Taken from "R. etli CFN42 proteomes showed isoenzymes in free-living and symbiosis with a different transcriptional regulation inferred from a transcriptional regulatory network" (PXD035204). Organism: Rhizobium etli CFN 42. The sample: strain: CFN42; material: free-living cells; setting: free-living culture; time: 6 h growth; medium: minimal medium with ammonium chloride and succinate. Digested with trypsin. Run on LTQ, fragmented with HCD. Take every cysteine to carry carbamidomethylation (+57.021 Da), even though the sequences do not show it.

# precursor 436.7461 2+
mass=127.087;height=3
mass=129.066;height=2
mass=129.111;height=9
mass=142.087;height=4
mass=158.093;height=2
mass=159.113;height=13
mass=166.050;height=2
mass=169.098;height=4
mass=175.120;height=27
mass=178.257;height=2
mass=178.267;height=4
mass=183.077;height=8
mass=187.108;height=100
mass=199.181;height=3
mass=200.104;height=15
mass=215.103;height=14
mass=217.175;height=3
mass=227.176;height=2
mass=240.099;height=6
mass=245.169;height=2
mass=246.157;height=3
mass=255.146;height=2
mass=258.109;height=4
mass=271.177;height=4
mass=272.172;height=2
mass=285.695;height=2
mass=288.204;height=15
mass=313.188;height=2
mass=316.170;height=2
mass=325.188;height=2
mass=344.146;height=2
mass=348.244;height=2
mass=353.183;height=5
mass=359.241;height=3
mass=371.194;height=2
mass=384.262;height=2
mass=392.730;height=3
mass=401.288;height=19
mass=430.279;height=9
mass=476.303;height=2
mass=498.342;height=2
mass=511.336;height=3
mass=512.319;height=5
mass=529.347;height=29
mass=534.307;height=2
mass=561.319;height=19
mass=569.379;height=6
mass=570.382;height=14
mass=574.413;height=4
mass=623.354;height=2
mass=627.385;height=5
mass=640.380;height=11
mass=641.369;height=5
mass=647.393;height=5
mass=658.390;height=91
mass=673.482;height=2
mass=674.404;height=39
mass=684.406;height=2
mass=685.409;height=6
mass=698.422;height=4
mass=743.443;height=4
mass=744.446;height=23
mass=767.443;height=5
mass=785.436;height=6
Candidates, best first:
1. DVEQIIR [moderate]
2. DVEQLLR [very weak]
The I/L forms fit the peaks equally well.
Annotated peaks (first sequence): y1-NH3+ 158.093 | y1+ 175.120 | a2+ 187.108 | int. II-CO 199.181 | b2+ 215.103 | int. II 227.176 | int. EQ-H2O 240.099 | int. EQ 258.109 | y2-NH3+ 271.177 | y2+ 288.204 | b3+ 344.146 | int. EQI-H2O 353.183 | int. EQI 371.194 | y3-NH3+ 384.262 | y3+ 401.288 | y4-H2O+ 511.336 | y4-NH3+ 512.319 | y4+ 529.347 | y5-H2O+ 640.380 | y5-NH3+ 641.369 | y5+ 658.390
Probably co-isolated: AQLMALAR (2+, m/z 437.25): b2+ 200.104 | y2+ 246.157 | b3+ 313.188 | y3+ 359.241 | y4+ 430.279 | y5+ 561.319 | y6+ 674.404